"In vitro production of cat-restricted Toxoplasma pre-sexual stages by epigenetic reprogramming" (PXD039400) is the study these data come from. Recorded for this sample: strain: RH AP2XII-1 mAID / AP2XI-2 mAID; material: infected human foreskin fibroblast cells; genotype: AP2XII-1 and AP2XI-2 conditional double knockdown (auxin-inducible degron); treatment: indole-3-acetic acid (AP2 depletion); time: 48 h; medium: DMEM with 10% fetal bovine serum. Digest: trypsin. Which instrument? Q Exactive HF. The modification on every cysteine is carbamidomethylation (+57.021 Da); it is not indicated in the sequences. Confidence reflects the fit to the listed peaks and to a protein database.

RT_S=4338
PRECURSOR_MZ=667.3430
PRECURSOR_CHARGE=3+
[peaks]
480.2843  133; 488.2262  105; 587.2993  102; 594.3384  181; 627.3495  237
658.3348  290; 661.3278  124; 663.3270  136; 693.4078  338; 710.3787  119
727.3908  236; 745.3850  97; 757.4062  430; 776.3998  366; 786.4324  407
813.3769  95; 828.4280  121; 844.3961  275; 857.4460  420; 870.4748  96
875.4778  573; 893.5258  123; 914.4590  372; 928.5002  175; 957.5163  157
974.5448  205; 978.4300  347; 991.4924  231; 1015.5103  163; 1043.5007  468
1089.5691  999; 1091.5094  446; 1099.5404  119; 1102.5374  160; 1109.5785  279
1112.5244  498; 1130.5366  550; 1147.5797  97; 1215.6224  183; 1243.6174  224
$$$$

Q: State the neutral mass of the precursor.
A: The value is 1999.007 Da, the product of (m/z − 1.00728) and 3.

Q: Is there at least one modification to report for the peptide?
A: Yes, the peptide is modified: oxidation on M17.

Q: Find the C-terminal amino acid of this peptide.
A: K = lysine.

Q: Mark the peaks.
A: y4 (488.2262), y5 +V (587.2993), y6 +A (658.3348), y7 +V (757.4062), y8 +I (870.4748), y9 +S (957.5163), b5 (627.3495), b7 +TE (857.4460), b8 +G (914.4590), b9 +E (1043.5007), b10 +S (1130.5366), b11 +I (1243.6174), y6-CH4SO (594.3384), y7-CH4SO (693.4078), y9-CH4SO (893.5258), b6-H2O (710.3787), b10-H2O (1112.5244), b12-NH3++ (663.3270), a9 (1015.5103), a10 (1102.5374), a11 (1215.6224), p-H2O+++ (661.3278)

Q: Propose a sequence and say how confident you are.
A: ERELVTEGESIVAVHGM(ox)K
Certainty: confident

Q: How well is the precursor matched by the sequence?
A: Theoretical m/z = 667.3421, thus error = +1.4 ppm.

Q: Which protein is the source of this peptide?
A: Pyruvate kinase (BN1205_077720, A0A0F7UWM4, Toxoplasma gondii), residues 498 to 515.

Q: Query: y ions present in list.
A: y4, y5, y6, y7, y8 and y9.